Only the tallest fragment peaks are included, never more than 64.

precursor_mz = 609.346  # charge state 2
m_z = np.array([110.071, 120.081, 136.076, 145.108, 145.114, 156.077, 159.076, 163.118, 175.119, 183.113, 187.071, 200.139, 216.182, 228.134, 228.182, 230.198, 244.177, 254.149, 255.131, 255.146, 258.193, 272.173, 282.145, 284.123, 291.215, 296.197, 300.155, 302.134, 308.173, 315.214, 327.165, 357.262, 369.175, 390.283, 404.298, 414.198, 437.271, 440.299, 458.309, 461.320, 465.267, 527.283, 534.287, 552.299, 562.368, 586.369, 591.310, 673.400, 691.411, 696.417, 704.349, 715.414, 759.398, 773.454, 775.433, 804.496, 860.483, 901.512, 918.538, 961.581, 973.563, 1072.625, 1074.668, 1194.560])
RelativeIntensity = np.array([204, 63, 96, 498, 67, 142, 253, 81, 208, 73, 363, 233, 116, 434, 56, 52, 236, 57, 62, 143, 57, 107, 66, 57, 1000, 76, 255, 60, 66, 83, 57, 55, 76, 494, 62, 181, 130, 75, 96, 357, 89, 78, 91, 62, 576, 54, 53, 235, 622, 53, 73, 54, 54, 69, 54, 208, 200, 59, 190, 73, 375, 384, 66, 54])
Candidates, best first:
1. DALNIETAVK[+144.1021] (confidence 99%)
Mods: an iTRAQ 4-plex tag on K10
Molecular formula: C50[13C]3H92N13[15N]O18
Calculated mass: 1216.6785 Da
Bond coverage: 8 of 9
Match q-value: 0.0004
Protein: Annexin A2 (Anxa2, P07356)
Residues: 38-47
Precursor neutral mass: 1216.677 Da
Assigned peaks:
| m/z | ion |
|---|---|
| 145.108 | intact tag |
| 159.076 | a(2)+ |
| 187.071 | b(2)+ |
| 200.139 | int(LN-CO) |
| 228.134 | int(LN) |
| 282.145 | b(3)-H2O+ |
| 284.123 | int(ETA-H2O) |
| 291.215 | y(1)+ |
| 300.155 | b(3)+ |
| 302.134 | int(ETA) |
| 390.283 | y(2)+ |
| 414.198 | b(4)+ |
| 461.320 | y(3)+ |
| 527.283 | b(5)+ |
| 562.368 | y(4)+ |
| 673.400 | y(5)-H2O+ |
| 691.411 | y(5)+ |
| 804.496 | y(6)+ |
| 901.512 | y(7)-NH3+ |
| 918.538 | y(7)+ |

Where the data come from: Sample from Mus musculus. The sample: material: sperm; itraq mix: Cmtm4 knockout and wild type. The protease here was trypsin. Spectrometer: Q Exactive.